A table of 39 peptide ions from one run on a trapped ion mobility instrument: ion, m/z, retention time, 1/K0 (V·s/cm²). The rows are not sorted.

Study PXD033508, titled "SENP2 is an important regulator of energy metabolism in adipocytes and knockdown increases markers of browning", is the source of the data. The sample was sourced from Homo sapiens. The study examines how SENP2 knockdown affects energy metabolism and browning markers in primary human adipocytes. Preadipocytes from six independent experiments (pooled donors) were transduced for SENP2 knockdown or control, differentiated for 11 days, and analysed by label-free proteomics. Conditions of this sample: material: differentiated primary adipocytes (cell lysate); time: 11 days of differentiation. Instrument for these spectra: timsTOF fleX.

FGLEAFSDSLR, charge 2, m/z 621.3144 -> 1/K0 0.929, RT 53.8 min
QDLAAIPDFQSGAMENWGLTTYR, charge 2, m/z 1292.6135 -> 1/K0 1.271, RT 70.2 min
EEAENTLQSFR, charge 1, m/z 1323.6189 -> 1/K0 1.542, RT 21.7 min
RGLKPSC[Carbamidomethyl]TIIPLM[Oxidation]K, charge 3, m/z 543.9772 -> 1/K0 0.865, RT 18.9 min
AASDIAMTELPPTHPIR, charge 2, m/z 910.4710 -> 1/K0 1.141, RT 29.2 min
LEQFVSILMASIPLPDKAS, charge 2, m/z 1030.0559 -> 1/K0 1.193, RT 80.3 min
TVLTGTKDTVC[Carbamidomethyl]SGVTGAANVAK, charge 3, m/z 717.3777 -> 1/K0 0.990, RT 21.7 min
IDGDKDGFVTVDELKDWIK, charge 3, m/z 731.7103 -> 1/K0 0.965, RT 60.8 min
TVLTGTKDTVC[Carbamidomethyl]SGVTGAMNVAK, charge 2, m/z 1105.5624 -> 1/K0 1.244, RT 30.6 min
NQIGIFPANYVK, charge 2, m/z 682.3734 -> 1/K0 0.954, RT 43.1 min
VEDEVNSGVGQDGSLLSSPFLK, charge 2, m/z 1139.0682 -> 1/K0 1.201, RT 55.1 min
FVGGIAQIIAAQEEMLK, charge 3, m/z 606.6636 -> 1/K0 0.863, RT 79.1 min
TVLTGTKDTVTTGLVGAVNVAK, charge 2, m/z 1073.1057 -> 1/K0 1.254, RT 37.6 min
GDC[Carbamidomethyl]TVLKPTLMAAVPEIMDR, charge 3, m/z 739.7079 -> 1/K0 0.860, RT 58.7 min
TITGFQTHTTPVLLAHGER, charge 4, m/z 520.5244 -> 1/K0 0.842, RT 27.1 min
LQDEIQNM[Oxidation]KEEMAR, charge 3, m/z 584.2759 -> 1/K0 0.817, RT 7.8 min
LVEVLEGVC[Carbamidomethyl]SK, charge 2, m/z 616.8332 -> 1/K0 0.908, RT 31.1 min
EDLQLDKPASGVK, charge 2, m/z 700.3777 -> 1/K0 0.983, RT 9.5 min
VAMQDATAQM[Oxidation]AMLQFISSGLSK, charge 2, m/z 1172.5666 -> 1/K0 1.266, RT 79.0 min
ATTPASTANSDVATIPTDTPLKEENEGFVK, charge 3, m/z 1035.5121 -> 1/K0 1.058, RT 35.5 min
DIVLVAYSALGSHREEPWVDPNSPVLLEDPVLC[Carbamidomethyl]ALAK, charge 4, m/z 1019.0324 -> 1/K0 1.148, RT 79.3 min
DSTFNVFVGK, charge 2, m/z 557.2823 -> 1/K0 0.863, RT 39.6 min
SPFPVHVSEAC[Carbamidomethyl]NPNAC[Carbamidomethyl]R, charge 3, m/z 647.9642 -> 1/K0 0.840, RT 20.0 min
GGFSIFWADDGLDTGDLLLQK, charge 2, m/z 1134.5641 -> 1/K0 1.239, RT 79.6 min
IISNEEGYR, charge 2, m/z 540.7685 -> 1/K0 0.851, RT 6.4 min
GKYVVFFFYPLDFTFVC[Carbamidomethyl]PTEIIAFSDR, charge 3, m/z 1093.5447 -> 1/K0 1.068, RT 80.6 min
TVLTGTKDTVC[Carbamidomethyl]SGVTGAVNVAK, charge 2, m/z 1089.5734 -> 1/K0 1.241, RT 26.8 min
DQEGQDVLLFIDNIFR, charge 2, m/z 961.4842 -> 1/K0 1.122, RT 81.1 min
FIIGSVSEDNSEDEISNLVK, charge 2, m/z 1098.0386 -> 1/K0 1.188, RT 56.6 min
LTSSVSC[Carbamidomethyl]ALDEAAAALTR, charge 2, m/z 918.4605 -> 1/K0 1.095, RT 72.7 min
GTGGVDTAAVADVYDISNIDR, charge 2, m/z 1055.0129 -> 1/K0 1.165, RT 52.3 min
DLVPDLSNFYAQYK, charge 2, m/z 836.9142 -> 1/K0 1.026, RT 63.5 min
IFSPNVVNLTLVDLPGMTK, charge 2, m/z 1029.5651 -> 1/K0 1.169, RT 78.2 min
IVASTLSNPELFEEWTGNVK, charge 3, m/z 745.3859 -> 1/K0 0.954, RT 65.4 min
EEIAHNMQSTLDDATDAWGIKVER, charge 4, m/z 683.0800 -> 1/K0 0.880, RT 50.6 min
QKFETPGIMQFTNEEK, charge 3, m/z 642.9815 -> 1/K0 0.821, RT 37.1 min
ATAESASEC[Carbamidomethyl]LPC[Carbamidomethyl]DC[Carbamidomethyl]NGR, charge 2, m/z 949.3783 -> 1/K0 1.031, RT 8.4 min
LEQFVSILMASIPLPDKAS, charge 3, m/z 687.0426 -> 1/K0 0.942, RT 80.3 min
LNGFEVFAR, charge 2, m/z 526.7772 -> 1/K0 0.844, RT 42.9 min